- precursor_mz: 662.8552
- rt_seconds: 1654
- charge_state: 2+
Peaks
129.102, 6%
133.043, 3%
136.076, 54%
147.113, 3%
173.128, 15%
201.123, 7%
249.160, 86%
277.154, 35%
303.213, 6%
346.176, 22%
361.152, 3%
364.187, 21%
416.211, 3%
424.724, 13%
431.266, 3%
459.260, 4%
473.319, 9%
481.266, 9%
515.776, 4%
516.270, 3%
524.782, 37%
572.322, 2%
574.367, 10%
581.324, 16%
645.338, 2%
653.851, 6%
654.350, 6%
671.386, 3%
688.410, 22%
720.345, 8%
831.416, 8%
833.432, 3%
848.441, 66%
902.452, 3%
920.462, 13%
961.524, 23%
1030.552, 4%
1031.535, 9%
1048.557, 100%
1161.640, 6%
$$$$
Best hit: YLSIC(cam)NTGIRK
Estimated confidence: confident, 99%
Modifications: carbamidomethylation on C5; Molecular formula: C57H97N17O17S; Cleavages seen: 9 of 10; Measured neutral mass: 1323.696 Da
Fragment ions:
147.113: y1
303.213: y2
473.319: y4
574.367: y5
688.410: y6
848.441: y7
424.724: y7++
961.524: y8
481.266: y8++
1048.557: y9
524.782: y9++
1161.640: y10
581.324: y10++
277.154: b2
364.187: b3
129.102: y1-H2O
671.386: y6-NH3
831.416: y7-NH3
416.211: y7-NH3++
1030.552: y9-H2O
1031.535: y9-NH3
515.776: y9-H2O++
516.270: y9-NH3++
572.322: y10-H2O++
346.176: b3-H2O
459.260: b4-H2O
249.160: a2
653.851: precursor-H2O++
173.128: int LS-CO
201.123: int LS
361.152: int SIC(cam)
133.043: Imm-C(cam)
136.076: Imm-Y
654.350: precursor-H2O++ M+1

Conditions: Recorded for this sample: run type: standard. Dissociation method: HCD. Material: synthetic peptides.